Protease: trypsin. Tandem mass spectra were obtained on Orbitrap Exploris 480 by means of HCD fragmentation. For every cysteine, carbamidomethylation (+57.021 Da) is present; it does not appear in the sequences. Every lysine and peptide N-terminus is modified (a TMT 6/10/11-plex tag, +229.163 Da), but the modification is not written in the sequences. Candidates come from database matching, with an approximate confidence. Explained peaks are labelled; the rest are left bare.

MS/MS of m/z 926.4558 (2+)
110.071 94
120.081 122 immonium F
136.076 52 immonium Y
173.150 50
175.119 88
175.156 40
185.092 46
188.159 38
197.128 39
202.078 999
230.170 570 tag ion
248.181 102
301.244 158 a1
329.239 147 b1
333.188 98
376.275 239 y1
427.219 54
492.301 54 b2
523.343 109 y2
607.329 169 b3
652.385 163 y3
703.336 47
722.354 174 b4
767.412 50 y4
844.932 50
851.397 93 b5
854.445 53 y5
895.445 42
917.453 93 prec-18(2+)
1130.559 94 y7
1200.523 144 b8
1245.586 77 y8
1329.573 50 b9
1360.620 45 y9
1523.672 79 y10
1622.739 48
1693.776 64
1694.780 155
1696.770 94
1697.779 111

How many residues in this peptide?
11 amino acid residues.

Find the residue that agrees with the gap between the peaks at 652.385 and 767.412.
Gap 115.027: aspartate (D), residue mass 115.027.

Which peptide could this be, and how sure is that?
VYDDQ[Deamidated]FSDEFK
Probability: 0.99

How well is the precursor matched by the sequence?
Calculated m/z: 926.4563; error: -0.5 ppm.

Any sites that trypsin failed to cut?
Zero missed sites.

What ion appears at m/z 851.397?
m/z 851.397 corresponds to b5, i.e. the first 5 residues (VYDDQ), charge 1+.